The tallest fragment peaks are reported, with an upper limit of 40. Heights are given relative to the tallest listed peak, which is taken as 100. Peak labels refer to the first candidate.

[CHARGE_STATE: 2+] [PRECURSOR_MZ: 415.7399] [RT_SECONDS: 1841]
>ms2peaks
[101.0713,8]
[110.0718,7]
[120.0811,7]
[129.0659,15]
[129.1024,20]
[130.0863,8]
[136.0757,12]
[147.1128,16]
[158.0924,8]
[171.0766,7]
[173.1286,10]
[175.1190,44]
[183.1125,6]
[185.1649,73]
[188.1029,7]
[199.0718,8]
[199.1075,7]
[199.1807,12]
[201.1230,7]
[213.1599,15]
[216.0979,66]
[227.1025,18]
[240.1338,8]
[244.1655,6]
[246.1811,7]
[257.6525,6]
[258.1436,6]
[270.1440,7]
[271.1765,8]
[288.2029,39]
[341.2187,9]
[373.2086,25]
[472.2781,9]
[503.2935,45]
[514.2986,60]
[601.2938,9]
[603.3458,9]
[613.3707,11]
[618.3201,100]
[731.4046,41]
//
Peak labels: 175.1190 y1; 288.2029 y2; 503.2935 y4; 618.3201 y5; 731.4046 y6; 213.1599 b2; 158.0924 y1-NH3; 271.1765 y2-NH3; 601.2938 y5-NH3; 185.1649 a2; 188.1029 internal NT-CO; 216.0979 internal NT
Peptide call: VLDNTLR, probability 0.99
Chemical formula: C35H63N11O12; Monoisotopic mass: 829.4658 Da; Error: -0.6 ppm; Bonds covered: 5 of 6; Protein match: Fascetto (feo, Q9VZ62); Protein positions: 570-576; Precursor neutral mass: 829.465 Da; Order taken from the database: N4-T5

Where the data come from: The sample derives from Drosophila melanogaster. Cleaved with trypsin. Precursors were fragmented using HCD; instrument: Q Exactive.